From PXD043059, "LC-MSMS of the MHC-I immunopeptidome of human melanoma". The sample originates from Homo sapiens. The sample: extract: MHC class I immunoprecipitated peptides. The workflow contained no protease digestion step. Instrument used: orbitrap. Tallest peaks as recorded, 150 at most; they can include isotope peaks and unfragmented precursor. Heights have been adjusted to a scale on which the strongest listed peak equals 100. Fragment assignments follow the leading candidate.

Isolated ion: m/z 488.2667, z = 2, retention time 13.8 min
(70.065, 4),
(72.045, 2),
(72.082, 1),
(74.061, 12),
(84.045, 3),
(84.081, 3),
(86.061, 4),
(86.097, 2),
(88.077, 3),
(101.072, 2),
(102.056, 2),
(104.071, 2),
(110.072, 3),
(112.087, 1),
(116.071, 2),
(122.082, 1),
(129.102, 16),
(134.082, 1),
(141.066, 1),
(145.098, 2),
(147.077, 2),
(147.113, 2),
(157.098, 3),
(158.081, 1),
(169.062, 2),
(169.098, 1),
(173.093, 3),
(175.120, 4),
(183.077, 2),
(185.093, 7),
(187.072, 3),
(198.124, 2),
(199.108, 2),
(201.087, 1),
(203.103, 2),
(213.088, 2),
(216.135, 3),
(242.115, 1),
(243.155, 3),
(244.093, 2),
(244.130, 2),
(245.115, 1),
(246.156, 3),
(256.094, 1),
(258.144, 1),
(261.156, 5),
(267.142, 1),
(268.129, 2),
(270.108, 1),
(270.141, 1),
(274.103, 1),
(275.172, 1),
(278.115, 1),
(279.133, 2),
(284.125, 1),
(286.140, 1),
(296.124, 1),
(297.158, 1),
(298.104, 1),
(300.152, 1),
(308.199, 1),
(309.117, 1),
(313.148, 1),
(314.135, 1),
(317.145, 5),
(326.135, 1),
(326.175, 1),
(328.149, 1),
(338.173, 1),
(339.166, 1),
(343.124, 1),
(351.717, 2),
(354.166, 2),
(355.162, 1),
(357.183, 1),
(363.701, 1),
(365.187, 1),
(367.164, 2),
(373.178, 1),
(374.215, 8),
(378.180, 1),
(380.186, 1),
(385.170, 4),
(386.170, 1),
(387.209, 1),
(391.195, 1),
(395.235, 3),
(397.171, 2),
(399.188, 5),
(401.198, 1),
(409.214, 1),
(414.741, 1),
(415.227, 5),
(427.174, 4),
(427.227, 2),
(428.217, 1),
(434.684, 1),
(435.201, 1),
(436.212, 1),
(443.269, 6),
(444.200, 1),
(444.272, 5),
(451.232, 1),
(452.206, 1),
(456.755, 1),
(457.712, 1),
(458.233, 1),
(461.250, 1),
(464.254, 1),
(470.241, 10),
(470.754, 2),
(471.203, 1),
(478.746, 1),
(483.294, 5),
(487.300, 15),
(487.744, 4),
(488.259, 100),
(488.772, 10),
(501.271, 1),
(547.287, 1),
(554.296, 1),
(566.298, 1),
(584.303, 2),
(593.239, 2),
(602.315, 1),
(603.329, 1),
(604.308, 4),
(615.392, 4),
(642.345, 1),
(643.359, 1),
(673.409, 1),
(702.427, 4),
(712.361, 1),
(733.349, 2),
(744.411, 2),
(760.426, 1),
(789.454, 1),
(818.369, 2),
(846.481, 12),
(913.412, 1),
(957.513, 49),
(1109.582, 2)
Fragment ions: 84.045 (imm E-H2O), 84.081 (imm K-NH3), 86.097 (imm L/I), 101.072 (imm Q), 102.056 (a(1)), 112.087 (imm R-NH3), 169.062 (b(2)-H2O), 175.120 (y(1)), 187.072 (b(2)), 245.115 (b(5)²⁺), 246.156 (y(2)), 256.094 (b(3)-H2O), 274.103 (b(3)), 308.199 (y(5)²⁺), 343.124 (b(4)-H2O), 351.717 (y(6)²⁺), 357.183 (y(3)-NH3), 374.215 (y(3)), 395.235 (y(7)²⁺), 414.741 (y(8)-H2O²⁺), 415.227 (y(8)-NH3²⁺), 584.303 (b(6)-H2O), 602.315 (b(6)), 615.392 (y(5)), 702.427 (y(6)), 712.361 (b(7)-H2O), 789.454 (y(7)), 846.481 (y(8))
Best match: EGSSKIQAR - 99%
PTMs: none | Calculated mass: 974.5145 Da | Matched intensity: 16% | Backbone bonds with an ion: 8 of 8 | Protein's organism: Homo sapiens | Measured neutral mass: 974.519 Da | Order not fixed by the main ion series: none